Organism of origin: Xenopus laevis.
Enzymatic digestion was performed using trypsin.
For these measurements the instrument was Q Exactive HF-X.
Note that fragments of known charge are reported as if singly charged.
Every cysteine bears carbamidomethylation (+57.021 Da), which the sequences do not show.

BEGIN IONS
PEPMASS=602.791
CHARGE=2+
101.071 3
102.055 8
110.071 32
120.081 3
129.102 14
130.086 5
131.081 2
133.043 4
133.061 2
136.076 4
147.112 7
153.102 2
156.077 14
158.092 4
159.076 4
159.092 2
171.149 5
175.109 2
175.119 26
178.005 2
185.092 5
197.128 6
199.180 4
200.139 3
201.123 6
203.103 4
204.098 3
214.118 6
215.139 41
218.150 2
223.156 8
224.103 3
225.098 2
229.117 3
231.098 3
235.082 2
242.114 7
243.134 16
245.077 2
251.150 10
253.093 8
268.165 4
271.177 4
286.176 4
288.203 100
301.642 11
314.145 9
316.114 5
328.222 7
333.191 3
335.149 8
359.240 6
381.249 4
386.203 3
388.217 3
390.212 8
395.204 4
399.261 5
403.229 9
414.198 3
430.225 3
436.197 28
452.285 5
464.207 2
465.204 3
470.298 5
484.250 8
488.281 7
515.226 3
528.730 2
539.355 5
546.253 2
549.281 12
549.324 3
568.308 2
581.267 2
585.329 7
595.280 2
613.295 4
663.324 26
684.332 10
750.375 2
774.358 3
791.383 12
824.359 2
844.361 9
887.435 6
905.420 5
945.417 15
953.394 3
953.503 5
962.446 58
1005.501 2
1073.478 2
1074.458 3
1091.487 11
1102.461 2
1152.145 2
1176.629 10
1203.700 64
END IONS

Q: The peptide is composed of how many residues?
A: Its length is 10 residues.

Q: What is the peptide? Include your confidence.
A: LEGNQNITCR - confident, 99%

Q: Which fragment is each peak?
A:
m/z 101.071: imm. Q
m/z 102.055: imm. E
m/z 133.043: imm. C(cam)
m/z 158.092: y1-NH3
m/z 175.119: y1
m/z 215.139: a2
m/z 243.134: b2
m/z 335.149: y2
m/z 386.203: a4
m/z 414.198: b4
m/z 436.197: y3
m/z 546.253: y9^2+
m/z 549.281: y4
m/z 663.324: y5
m/z 774.358: y6-NH3
m/z 791.383: y6
m/z 905.420: y7
m/z 945.417: y8-NH3
m/z 962.446: y8
m/z 1073.478: y9-H2O
m/z 1074.458: y9-NH3
m/z 1091.487: y9

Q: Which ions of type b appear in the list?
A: b2 and b4.

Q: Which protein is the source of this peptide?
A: Sushi domain-containing protein (XELAEV_18042799mg, A0A974C4T0), residues 122 to 131 (not unique: other genes encoding it, 1).

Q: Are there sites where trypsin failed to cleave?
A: Missed cleavages: none.

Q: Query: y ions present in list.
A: y1, y2, y3, y4, y5, y6, y7, y8 and y9.